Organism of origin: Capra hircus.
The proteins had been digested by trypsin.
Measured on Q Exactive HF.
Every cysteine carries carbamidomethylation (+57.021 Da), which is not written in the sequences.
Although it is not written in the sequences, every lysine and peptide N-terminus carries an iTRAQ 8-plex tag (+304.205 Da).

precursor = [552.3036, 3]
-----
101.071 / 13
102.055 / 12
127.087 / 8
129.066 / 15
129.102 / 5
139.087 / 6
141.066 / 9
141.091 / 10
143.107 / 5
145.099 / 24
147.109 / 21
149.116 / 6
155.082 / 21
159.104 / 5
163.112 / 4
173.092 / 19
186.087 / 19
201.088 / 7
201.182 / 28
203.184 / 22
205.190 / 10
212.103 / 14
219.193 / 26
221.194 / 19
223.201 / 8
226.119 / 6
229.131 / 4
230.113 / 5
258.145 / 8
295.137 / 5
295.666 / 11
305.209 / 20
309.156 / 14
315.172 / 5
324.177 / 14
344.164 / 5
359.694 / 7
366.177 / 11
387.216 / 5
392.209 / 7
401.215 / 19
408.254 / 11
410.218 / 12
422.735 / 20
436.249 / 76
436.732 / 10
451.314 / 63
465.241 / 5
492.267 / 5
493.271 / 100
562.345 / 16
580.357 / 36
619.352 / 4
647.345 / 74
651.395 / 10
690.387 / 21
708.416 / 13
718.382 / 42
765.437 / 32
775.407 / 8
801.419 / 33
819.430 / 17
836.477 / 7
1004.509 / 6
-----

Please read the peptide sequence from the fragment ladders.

Precursor neutral mass is 1653.889 Da (m/z 552.3036, charge state 3+).

From the C-terminus, the y series, with water plus one proton (19.018) as its origin:
y1 451.314: +432.296 = K(+304.21)
y2 580.357: +129.043 = E
y3 651.395: +71.038 = A
y4 708.416: +57.021 = G
y5 765.437: +57.021 = G
y6 836.477: +71.040 = A
From the last y ion to the intact peptide (MH+): 818.42 = a stretch that the mass alone does not identify

From a start of one proton (1.007), the b ions read from the N-terminal end:
b1 436.249: +435.242 = M with the terminal +304.21
b2 493.271: +57.022 = G
b4 647.345: +154.074 = a gap (could be G + P, in either order)
b5 718.382: +71.037 = A
b6 819.430: +101.048 = T
b? 1004.509: +185.079 = a gap (could be A + N, or G + Q, in either order)
Last b -> MH+ - H2O (whole peptide): 632.38 = a stretch that the mass alone does not identify

These singly charged ions give only part of the sequence: MG[154.074 Da]ATAGGAEK.

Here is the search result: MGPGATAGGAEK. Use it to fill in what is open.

- PG: calculated 154.074, observed 154.074
Peptide mass: 1653.897 Da (calculated).

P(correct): 99%
Interpreted peaks: 101.071 (GA-CO internal), 102.055 (immonium E), 127.087 (GP-CO internal), 129.066 (GA internal), 155.082 (GP internal), 173.092 (AT internal), 186.087 (AGG internal), 201.088 (AE internal), 212.103 (GPG internal), 226.119 (PGA internal), 230.113 (GAT internal), 305.209 (cleaved tag), 408.254 (a1), 436.249 (b1), 451.314 (y1), 493.271 (b2), 562.345 (y2-H2O), 580.357 (y2), 619.352 (a4), 647.345 (b4), 651.395 (y3), 690.387 (a5), 708.416 (y4), 718.382 (b5), 765.437 (y5), 801.419 (b6-H2O), 819.430 (b6), 836.477 (y6), 1004.509 (b9)